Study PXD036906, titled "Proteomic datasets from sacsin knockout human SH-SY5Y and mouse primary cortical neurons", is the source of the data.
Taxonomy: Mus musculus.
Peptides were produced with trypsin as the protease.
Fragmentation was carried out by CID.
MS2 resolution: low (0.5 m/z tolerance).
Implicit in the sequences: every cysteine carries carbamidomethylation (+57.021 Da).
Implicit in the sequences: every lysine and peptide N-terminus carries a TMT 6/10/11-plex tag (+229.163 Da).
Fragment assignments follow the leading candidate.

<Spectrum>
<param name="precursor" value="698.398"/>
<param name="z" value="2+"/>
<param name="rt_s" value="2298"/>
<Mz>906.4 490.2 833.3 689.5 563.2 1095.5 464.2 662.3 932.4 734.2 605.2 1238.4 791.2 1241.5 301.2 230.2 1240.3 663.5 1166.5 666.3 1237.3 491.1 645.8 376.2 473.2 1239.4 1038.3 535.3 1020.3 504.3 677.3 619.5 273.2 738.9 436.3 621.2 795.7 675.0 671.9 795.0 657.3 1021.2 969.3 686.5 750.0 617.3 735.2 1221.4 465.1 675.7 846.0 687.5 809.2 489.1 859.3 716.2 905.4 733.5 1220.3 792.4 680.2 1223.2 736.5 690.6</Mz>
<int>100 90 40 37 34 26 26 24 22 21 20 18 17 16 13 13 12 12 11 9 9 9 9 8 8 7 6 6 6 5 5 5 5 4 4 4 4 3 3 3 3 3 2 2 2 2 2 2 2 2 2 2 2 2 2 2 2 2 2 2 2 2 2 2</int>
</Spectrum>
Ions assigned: 376.2: y1 +K; 490.2: y2 +N; 605.2: y3 +D; 734.2: y4 +E; 833.3: y5 +V; 932.4: y6 +V; 1095.5: y7 +Y; 301.2: b1 +A; 464.2: b2 +Y; 563.2: b3 +V; 662.3: b4 +V; 791.2: b5 +E; 906.4: b6 +D; 1020.3: b7 +N; 473.2: y2-NH3; 273.2: a1; 436.3: a2; 535.3: a3; 689.5: precursor-H2O++; 465.1: b2 M+1; 491.1: y2 M+1; 735.2: y4 M+1; 792.4: b5 M+1; 1021.2: b7 M+1
Assignment: AYVVEDNK
Confidence: 99%
PTMs: only the fixed ones; Matched intensity: 73%; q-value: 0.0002; Protein match: Trafficking protein particle complex 8 (Trappc8, A0A286YCX6); Residues: 1248-1255; Organism: Mus musculus; Precursor neutral mass: 1394.781 Da; Order not shown by the fragments: none